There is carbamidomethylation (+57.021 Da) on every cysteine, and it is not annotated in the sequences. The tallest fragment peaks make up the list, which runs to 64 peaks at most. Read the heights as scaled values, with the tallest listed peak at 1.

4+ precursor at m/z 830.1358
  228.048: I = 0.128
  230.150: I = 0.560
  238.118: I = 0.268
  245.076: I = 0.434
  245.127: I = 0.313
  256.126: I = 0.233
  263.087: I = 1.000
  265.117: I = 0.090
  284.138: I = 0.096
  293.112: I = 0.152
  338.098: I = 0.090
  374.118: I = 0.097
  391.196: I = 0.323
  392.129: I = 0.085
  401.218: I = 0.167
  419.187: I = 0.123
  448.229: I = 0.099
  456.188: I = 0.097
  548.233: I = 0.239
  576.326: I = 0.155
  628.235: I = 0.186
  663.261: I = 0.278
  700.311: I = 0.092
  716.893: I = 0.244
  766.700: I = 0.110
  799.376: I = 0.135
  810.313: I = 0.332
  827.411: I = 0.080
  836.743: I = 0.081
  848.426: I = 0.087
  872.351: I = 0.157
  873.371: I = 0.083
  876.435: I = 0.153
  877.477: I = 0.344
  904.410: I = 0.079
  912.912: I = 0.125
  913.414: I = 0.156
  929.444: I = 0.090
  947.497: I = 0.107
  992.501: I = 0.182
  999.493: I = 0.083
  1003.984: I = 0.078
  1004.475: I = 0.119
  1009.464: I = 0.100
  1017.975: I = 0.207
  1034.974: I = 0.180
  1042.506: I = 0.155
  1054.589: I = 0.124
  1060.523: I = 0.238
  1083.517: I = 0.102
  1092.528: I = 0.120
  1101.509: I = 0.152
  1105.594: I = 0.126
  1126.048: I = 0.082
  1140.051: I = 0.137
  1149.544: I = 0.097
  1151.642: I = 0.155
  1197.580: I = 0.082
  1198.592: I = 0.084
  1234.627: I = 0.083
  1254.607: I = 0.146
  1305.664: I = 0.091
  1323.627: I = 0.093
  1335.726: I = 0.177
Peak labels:
mz,ion
263.09,y2 +DE
392.13,y3 +E
810.31,y7
230.15,b2 +TK
929.44,b8
1101.51,b10 +GN[+0.9840]
1092.53,b19²⁺
1149.54,b20²⁺ +N
766.70,b20³⁺
1254.61,b22²⁺ +PL
836.74,b22³⁺
245.08,y2-H2O
374.12,y3-H2O
1083.52,b19-H2O²⁺
238.12,PTG-H2O internal
256.13,PTG internal
448.23,NPHV internal
456.19,PWGD internal
548.23,PTGYE internal
628.24,PWGDGN[+0.9840] internal
663.26,PTGYED internal
700.31,PFPWGD internal
Rank 1: TKPFPWGDGN[+0.9840]HTLFHNPHVNPLPTGYEDE
P(correct): 55%
Next best: TKPFPWGDGNHTLFHN[+0.9840]PHVNPLPTGYEDE (15%); TKPFPWGDGNHTLFHNPHVN[+0.9840]PLPTGYEDE (10%); other (20%)
Source protein: Cytochrome c oxidase subunit 6A1, mitochondrial (COX6A1, P12074)
Location: 81-109
Species: Homo sapiens

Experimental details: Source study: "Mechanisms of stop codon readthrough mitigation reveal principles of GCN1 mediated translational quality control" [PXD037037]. Organisms in this study: Caenorhabditis elegans and Homo sapiens. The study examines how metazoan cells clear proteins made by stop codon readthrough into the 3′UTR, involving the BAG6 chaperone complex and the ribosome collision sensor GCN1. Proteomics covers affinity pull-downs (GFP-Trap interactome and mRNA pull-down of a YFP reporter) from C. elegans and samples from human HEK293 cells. Digest: trypsin. Instrument: Q Exactive HF; fragmentation: HCD.